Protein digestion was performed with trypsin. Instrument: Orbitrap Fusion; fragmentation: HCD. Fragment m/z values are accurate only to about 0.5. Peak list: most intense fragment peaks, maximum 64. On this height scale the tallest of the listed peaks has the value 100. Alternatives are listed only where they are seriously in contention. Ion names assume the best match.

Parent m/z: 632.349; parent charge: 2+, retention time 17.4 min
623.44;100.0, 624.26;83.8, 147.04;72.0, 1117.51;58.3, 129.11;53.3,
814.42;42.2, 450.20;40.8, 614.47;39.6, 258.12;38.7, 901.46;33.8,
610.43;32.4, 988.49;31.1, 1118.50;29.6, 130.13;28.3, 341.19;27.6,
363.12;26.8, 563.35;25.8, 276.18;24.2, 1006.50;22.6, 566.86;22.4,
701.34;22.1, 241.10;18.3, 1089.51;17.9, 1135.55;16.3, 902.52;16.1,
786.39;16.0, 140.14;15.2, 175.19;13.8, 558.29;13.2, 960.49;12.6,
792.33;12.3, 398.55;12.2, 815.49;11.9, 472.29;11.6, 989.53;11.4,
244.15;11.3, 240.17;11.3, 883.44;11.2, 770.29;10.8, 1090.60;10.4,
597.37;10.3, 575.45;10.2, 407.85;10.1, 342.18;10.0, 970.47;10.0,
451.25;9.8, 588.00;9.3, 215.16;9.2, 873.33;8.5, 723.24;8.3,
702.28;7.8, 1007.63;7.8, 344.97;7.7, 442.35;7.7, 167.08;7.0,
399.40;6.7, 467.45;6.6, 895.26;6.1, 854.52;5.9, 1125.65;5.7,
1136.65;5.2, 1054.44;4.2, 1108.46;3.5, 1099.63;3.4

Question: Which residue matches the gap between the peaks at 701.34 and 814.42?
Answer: The match is leucine or isoleucine (L/I): gap 113.08, residue mass 113.08.

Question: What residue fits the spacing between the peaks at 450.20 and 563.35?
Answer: Subtraction gives 113.15, which matches the residue mass of leucine or isoleucine (L/I) (113.08).

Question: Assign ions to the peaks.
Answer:
m/z 129.11: y1-H2O
m/z 147.04: y1
m/z 240.17: b2-H2O
m/z 241.10: b2-NH3
m/z 258.12: b2
m/z 276.18: y2
m/z 341.19: b3-H2O
m/z 363.12: y3
m/z 407.85: b7++
m/z 450.20: y4
m/z 451.25: y4 M+1
m/z 472.29: b4
m/z 563.35: y5
m/z 623.44: prec-H2O++
m/z 701.34: b6
m/z 702.28: b6 M+1
m/z 786.39: a7
m/z 792.33: y7
m/z 814.42: b7
m/z 815.49: b7 M+1
m/z 883.44: b8-H2O
m/z 901.46: b8
m/z 902.52: b8 M+1
m/z 960.49: a9
m/z 970.47: b9-H2O
m/z 988.49: b9
m/z 989.53: b9 M+1
m/z 1006.50: y9
m/z 1007.63: y9 M+1
m/z 1089.51: a10
m/z 1099.63: b10-H2O
m/z 1117.51: b10
m/z 1118.50: b10 M+1

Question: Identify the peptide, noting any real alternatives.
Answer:
* TRTLQTLSSEK, 99%

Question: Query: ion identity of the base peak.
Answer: For m/z 623.44, the assignment is prec-H2O++: the whole peptide after loss of water.

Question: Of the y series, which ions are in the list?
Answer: y1, y2, y3, y4, y5, y7 and y9.

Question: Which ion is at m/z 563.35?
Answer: The m/z 563.35 peak is y5, meaning the last 5 residues (LSSEK), charge 1+.

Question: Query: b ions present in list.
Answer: b2, b4, b6, b7, b8, b9 and b10.